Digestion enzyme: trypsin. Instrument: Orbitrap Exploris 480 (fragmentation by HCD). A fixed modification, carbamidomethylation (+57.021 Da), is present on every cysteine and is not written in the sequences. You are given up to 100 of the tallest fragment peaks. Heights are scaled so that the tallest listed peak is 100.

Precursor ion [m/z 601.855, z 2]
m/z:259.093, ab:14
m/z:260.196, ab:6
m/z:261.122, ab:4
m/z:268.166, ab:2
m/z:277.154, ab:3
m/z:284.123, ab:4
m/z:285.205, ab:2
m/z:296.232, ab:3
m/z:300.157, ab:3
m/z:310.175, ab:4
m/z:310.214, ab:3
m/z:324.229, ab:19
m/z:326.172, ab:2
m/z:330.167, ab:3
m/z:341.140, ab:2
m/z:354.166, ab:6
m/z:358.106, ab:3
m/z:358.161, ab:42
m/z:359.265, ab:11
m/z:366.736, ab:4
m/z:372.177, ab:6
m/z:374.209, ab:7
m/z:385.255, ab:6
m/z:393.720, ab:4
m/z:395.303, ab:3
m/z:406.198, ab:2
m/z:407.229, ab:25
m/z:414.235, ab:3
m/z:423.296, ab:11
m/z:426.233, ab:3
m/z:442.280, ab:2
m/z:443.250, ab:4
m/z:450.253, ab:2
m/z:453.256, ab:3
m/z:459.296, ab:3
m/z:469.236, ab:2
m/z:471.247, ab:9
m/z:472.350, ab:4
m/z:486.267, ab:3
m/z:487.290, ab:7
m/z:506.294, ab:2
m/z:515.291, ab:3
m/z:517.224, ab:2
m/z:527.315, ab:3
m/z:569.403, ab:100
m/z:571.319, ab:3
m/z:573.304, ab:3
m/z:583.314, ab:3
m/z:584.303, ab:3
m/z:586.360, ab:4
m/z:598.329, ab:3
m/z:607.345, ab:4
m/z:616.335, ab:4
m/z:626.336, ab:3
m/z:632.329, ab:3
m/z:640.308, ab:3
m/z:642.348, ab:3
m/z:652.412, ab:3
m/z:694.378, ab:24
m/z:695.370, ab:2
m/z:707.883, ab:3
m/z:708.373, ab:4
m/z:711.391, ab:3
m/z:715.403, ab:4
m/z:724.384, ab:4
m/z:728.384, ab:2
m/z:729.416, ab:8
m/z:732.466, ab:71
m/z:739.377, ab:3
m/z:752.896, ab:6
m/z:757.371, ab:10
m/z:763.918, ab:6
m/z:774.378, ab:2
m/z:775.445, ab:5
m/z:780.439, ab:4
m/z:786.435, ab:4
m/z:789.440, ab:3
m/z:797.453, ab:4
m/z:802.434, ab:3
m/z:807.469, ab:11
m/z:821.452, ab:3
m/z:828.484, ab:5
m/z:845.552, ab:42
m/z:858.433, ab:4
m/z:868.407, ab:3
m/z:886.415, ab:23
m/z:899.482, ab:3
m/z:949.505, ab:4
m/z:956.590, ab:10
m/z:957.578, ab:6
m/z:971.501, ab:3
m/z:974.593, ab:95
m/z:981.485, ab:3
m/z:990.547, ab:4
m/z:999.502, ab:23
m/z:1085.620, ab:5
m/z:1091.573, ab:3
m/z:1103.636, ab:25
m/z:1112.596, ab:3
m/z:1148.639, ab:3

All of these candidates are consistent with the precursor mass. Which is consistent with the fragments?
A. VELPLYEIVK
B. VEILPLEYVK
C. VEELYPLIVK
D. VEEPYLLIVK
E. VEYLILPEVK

C, namely VEELYPLIVK. A count of matched b and y ions gives 4 for A, 2 for B, 11 for C, 6 for D and 3 for E.

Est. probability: 99%
Peak assignments:
359.265	y3
472.350	y4
569.403	y5
285.205	y5++
732.466	y6
366.736	y6++
845.552	y7
974.593	y8
1103.636	y9
358.161	b3
471.247	b4
956.590	y8-H2O
1085.620	y9-H2O
330.167	a3
443.250	a4
259.093	internal-EE
261.122	internal-YP
277.154	internal-LY
324.229	internal-PLI
354.166	internal-EEL-H2O
372.177	internal-EEL
374.209	internal-LYP
406.198	internal-ELY
423.296	internal-PLIV
487.290	internal-LYPL
Apparently also in the isolation window: KGDILDDELLSTVPYK (3+, m/z 602.66): y2 310.175, y3 407.229, b4 414.235, y4 506.294, b5 527.315, y5 607.345, b6 642.348, y6 694.378, b7 757.371, b8 886.415, b9 999.502